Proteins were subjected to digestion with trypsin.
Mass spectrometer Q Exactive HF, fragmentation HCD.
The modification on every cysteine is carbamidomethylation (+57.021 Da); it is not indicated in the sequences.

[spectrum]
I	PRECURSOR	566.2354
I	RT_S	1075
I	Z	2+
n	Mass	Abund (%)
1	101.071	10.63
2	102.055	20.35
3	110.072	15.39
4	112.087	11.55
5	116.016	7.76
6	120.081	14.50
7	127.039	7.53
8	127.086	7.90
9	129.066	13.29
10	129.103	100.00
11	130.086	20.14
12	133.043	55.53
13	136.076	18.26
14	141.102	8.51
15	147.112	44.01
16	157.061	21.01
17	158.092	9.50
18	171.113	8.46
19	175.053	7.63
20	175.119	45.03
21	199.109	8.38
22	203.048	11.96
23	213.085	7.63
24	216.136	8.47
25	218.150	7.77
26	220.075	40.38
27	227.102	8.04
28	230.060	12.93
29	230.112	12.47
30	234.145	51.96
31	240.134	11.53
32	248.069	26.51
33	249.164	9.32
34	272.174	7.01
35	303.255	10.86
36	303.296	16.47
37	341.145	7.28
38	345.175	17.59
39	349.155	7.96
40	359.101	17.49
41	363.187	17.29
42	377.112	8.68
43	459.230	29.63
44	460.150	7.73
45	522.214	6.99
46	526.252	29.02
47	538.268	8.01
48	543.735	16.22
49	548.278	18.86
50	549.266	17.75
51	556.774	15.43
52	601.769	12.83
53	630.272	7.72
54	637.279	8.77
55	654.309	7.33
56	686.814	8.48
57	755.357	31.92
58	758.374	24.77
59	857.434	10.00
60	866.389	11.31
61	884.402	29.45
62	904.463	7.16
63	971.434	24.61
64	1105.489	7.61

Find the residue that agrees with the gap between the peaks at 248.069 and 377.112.
The difference is 129.043, which corresponds to glutamate (E), residue mass 129.043.

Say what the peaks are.
147.11 -> y1, 234.15 -> y2, 363.19 -> y3, 526.25 -> y4, 654.31 -> y5, 755.36 -> y6, 884.40 -> y7, 971.43 -> y8, 248.07 -> b2, 377.11 -> b3, 129.10 -> y1-H2O, 130.09 -> y1-NH3, 216.14 -> y2-H2O, 345.18 -> y3-H2O, 637.28 -> y5-NH3, 866.39 -> y7-H2O, 230.06 -> b2-H2O, 359.10 -> b3-H2O, 460.15 -> b4-H2O, 133.04 -> a1, 220.08 -> a2, 230.11 -> TQ internal, 101.07 -> imm(Q), 102.06 -> imm(E), 136.08 -> imm(Y)

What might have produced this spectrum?
CSETQYESK (very strong, 99%)

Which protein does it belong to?
14-3-3 protein gamma (YWHAG, P61981), residues 112 to 120.

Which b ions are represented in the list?
b2 and b3.

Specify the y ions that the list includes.
y1, y2, y3, y4, y5, y6, y7 and y8.

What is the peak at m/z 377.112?
At m/z 377.112: b3, corresponding to the first 3 residues (CSE), charge 1+.